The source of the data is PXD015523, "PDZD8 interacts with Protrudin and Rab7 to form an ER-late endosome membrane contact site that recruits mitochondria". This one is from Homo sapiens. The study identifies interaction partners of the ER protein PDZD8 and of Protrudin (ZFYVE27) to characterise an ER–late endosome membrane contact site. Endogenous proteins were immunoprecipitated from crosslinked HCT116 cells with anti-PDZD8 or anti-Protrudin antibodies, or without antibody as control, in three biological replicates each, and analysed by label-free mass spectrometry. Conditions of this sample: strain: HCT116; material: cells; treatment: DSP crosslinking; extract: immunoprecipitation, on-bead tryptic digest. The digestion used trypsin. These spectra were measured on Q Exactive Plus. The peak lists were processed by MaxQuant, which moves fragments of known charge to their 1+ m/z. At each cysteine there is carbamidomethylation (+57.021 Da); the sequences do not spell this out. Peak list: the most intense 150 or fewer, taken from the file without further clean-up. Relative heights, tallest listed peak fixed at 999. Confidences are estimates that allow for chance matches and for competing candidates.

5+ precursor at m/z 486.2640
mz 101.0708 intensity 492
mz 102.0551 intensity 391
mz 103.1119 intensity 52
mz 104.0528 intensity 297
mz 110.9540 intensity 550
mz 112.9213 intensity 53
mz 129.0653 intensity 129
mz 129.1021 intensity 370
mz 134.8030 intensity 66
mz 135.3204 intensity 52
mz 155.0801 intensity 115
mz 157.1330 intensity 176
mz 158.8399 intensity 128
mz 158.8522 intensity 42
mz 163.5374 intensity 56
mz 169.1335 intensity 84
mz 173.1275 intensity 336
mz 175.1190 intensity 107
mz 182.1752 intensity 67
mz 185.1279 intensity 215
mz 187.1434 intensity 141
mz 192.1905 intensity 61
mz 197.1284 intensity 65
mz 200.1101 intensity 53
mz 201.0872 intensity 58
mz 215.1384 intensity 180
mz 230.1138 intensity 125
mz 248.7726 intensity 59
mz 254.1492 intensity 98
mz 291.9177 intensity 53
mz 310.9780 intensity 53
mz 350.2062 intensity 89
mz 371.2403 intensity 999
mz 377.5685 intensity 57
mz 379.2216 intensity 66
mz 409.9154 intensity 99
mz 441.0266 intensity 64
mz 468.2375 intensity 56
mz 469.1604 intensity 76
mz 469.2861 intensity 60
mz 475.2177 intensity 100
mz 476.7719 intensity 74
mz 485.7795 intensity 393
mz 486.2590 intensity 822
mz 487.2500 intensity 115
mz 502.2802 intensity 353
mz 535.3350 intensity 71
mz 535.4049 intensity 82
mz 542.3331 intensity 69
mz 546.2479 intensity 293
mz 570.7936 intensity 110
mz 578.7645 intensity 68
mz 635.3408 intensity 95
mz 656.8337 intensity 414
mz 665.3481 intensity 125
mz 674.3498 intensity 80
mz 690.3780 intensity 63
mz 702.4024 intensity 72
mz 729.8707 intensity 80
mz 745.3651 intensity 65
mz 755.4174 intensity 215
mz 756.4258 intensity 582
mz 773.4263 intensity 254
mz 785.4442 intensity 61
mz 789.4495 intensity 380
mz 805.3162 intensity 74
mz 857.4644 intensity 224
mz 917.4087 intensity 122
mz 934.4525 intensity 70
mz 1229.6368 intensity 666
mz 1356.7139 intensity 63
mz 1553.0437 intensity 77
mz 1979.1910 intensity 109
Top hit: KGDSSAEELKLATQLTGPVMPVR
Estimated confidence: 90%
Modified residues: none; Molecular formula: C104H179N29O35S; Mass error: -0.1 ppm; Backbone bonds with an ion: 10 of 22; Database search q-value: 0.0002; Protein match: Large ribosomal subunit protein eL13 (RPL13, P26373); Observed mass: 2426.284 Da
Peak annotations: 101.0708 = imm. Q; 102.0551 = imm. E; 104.0528 = imm. M; 175.1190 = y1; 254.1492 = internal GPV; 371.2403 = y3; 475.2177 = b5; 476.7719 = y9-NH3++; 486.2590 = precursor^5; 502.2802 = y4; 546.2479 = b6; 570.7936 = b11-H2O++; 635.3408 = y12++; 656.8337 = b13-H2O++; 729.8707 = b14++; 755.4174 = y7; 917.4087 = b9; 1229.6368 = b12